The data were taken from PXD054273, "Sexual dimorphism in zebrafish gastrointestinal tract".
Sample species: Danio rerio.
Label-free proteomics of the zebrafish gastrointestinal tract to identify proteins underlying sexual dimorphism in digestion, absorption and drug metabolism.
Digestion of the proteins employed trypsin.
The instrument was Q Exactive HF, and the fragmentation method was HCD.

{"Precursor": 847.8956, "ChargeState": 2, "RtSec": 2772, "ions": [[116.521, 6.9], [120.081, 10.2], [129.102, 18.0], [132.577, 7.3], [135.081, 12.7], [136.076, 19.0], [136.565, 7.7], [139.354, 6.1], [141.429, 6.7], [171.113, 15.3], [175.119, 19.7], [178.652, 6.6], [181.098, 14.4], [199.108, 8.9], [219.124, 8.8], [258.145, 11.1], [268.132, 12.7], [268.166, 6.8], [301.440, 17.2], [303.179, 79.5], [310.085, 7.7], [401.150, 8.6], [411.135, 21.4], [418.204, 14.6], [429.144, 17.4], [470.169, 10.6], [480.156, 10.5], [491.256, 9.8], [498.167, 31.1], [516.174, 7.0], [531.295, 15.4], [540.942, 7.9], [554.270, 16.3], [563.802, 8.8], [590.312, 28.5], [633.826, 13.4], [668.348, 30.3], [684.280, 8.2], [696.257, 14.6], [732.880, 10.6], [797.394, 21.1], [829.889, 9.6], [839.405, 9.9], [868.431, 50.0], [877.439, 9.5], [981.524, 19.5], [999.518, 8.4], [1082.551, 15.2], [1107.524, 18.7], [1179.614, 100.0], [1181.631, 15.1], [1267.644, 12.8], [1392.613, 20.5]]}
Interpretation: C(+39.99)SPTSPTLAEHLDQR [medium, 75%]
Observed mass: 1693.777 Da
Matched peaks: 171.113 -> internal PT-28 | 175.119 -> y1 | 181.098 -> internal PT-18 | 199.108 -> internal PT | 303.179 -> y2 | 310.085 -> b3-18 | 401.150 -> a4 | 411.135 -> b4-18 | 418.204 -> y3 | 429.144 -> b4 | 491.256 -> y8(2+) | 498.167 -> b5-18 | 516.174 -> b5 | 531.295 -> y4 | 590.312 -> y10(2+) | 633.826 -> y11(2+) | 668.348 -> y5 | 732.880 -> y13(2+) | 797.394 -> y6 | 868.431 -> y7 | 981.524 -> y8 | 1082.551 -> y9 | 1179.614 -> y10 | 1392.613 -> b13